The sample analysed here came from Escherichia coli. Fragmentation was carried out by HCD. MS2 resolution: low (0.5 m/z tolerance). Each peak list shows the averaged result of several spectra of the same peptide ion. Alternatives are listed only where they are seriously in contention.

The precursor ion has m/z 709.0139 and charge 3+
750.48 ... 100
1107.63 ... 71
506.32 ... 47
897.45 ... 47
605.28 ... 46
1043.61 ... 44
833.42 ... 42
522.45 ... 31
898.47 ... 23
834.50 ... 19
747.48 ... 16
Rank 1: TFADAVPNSDPLM(+15.99)ILADYR
Probability: 0.90
PTMs: oxidation on M13; Share of listed intensity explained: 59%; Protein match: Periplasmic trehalase (treA, P13482); Order not shown by the fragments: T1-V6, P7-D10, P11-L12, I14-R19
Fragment matches:
y6+ 750.48
y9+ 1107.63
y7+ 897.45
b6+ 605.28
y7+ isotope 898.47